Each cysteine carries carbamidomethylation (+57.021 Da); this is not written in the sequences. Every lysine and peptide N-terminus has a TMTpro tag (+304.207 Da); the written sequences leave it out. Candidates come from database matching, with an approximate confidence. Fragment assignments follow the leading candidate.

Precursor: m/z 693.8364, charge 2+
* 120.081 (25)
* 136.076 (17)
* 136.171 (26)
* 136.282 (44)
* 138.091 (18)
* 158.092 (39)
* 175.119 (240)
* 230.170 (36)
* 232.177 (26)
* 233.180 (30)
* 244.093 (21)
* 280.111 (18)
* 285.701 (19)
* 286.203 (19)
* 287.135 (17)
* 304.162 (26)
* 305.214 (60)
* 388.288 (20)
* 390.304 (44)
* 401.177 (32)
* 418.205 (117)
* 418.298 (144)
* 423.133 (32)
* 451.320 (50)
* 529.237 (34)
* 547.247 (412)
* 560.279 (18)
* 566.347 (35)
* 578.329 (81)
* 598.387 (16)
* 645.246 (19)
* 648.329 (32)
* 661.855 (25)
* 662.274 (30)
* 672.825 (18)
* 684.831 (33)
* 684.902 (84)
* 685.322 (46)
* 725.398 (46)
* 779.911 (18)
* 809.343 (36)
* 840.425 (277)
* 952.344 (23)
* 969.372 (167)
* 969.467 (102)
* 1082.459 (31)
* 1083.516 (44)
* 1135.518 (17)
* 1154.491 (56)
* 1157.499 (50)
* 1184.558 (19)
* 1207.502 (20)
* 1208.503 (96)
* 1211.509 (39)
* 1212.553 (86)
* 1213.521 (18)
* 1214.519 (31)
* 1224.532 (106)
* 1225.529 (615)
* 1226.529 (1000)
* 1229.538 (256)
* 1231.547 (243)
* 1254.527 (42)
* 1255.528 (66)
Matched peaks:
* 175.12 = y1
* 304.16 = y2
* 418.21 = y3
* 547.25 = y4
* 662.27 = y5
* 809.34 = y6
* 969.37 = y7
* 418.30 = b1
* 578.33 = b2
* 725.40 = b3
* 840.43 = b4
* 969.47 = b5
* 1083.52 = b6
* 1212.55 = b7
* 158.09 = y1-NH3
* 287.14 = y2-NH3
* 401.18 = y3-NH3
* 529.24 = y4-H2O
* 645.25 = y5-NH3
* 952.34 = y7-NH3
* 390.30 = a1
* 1184.56 = a7
* 684.83 = p-H2O^2
* 685.32 = p-NH3^2
* 423.13 = internal CFD
* 120.08 = Imm-F
* 305.21 = tag ion
Sequences that fit:
#1 ICFDENER - almost certain, 99%
Chemical formula: C52[13C]7H92N14[15N]2O20S | Calculated monoisotopic mass: 1385.6570 Da | Mass error: +0.9 ppm | Share of listed intensity explained: 41% | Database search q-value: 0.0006 | Source protein: Guanylate cyclase soluble subunit alpha-2 (Gucy1a2, F8VQK3) | Location: 178-185 | Taxon: Mus musculus | Neutral mass: 1385.658 Da | Residues whose order the peaks leave open: none

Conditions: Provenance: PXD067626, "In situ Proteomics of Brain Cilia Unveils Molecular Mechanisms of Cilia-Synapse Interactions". The analysed material came from Mus musculus. The sample: extract: streptavidin-enriched biotinylated proteins; fraction: fraction 3. Digestion of the proteins employed trypsin. The method of fragmentation was HCD.